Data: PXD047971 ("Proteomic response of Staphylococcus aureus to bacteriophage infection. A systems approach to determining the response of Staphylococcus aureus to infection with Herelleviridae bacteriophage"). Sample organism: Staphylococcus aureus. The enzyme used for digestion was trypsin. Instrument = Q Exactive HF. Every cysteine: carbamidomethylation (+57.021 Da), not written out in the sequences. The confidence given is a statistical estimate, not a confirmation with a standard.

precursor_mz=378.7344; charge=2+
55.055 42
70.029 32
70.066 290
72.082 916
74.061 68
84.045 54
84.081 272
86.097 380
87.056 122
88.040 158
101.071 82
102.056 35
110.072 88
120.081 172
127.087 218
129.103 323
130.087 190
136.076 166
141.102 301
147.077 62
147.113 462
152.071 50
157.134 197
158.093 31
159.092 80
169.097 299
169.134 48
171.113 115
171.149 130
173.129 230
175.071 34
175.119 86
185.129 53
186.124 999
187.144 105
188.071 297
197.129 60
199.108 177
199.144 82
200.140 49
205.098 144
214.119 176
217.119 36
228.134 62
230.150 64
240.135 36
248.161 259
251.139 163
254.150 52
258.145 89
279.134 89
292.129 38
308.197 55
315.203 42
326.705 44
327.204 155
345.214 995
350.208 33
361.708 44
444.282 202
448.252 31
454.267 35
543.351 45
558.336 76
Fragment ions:
a2: 186.124
y3: 345.214
imm(V): 72.082
y1: 147.113
y1-18: 129.103
imm(P): 70.066
imm(K-17): 84.081
y2: 248.161
y4: 444.282
y1-17: 130.087
internal PT: 199.108
b2: 214.119
y3-18: 327.204
internal VV-28: 171.149
a1: 87.056
internal PT-28: 171.113
internal VV: 199.144
imm(T): 74.061
y2-18: 230.150
internal VP: 197.129
internal VP-28: 169.134
y5: 543.351
Peptide: NVVVPTK [confident]
Molecular formula: C34H61N9O10 | Calculated monoisotopic mass: 755.4541 Da | Error: +0.1 ppm | Explained intensity: 58% | Cleavages seen: 5 of 6 | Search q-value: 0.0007 | Neutral mass: 755.454 Da